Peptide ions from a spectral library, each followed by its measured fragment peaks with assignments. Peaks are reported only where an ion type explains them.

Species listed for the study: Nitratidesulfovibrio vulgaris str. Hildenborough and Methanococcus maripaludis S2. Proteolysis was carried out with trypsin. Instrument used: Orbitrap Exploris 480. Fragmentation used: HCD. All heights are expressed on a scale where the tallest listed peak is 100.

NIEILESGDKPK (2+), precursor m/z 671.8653
102.055	5	imm E
129.102	13	y1-H2O
130.087	1	y1-NH3
147.113	3	y1
200.140	100	a2
211.108	3	b2-NH3
215.140	6	IE-CO internal
226.156	3	y2-H2O
228.135	56	b2
243.134	11	IE internal
244.165	13	y2
301.150	1	GDK internal
329.183	1	a3
330.167	1	LES internal
338.209	3	IEI-H2O internal
339.164	1	b3-H2O
340.150	6	b3-NH3
354.250	1	y3-H2O
356.218	4	IEI internal
357.177	62	b3
372.260	13	y3
388.184	5	SGDK internal
389.131	3	ESGD internal
437.238	4	y8²⁺
442.268	2	a4
453.236	3	b4-NH3
470.261	21	b4
485.258	2	EILE internal
487.289	2	y4
493.779	4	y9²⁺
526.299	1	y5-H2O
544.310	10	y5
549.294	7	y10-H2O²⁺
558.302	14	y10²⁺
583.346	5	b5
613.333	1	y6-H2O
614.843	5	y11²⁺
631.342	28	y6
663.358	5	prec-NH3²⁺
712.387	3	b6
742.373	7	y7-H2O
760.385	44	y7
855.460	4	y8-H2O
873.470	77	y8
968.538	3	y9-H2O
986.553	53	y9
1097.584	12	y10-H2O
1115.596	89	y10
Assignment confidence: almost certain